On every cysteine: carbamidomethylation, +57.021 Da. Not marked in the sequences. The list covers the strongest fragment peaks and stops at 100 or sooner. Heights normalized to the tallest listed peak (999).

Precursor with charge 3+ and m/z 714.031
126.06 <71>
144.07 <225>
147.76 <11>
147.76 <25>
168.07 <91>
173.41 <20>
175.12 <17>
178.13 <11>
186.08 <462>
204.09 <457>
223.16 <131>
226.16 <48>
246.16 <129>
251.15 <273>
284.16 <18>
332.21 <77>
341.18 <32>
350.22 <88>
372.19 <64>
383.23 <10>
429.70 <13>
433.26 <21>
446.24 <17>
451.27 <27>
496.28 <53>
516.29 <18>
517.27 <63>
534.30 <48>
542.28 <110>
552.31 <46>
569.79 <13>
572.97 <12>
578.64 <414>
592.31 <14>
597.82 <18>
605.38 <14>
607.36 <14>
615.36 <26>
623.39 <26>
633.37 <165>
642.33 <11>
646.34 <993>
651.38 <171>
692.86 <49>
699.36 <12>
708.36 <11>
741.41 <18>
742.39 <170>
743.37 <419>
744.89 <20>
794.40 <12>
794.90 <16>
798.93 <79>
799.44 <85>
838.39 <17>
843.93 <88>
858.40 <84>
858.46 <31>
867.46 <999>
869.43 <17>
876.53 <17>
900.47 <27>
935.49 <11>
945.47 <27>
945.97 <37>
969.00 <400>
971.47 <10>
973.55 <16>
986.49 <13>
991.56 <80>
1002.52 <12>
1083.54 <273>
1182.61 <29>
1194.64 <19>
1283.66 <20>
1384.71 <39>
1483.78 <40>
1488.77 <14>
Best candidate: none found
Neutral mass: 2139.071 Da

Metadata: Source organism: Homo sapiens. Sample details: strain: OVCAR-3; material: secretome (conditioned culture medium); genotype: COSMC knockout (SimpleCell); medium: RPMI 1640 with 10% fetal calf serum; health: ovarian cancer; extract: VVA lectin weak affinity chromatography Tn-glycopeptide enrichment. The digestion used trypsin. For these measurements the instrument was Orbitrap Fusion and fragmentation was done by HCD.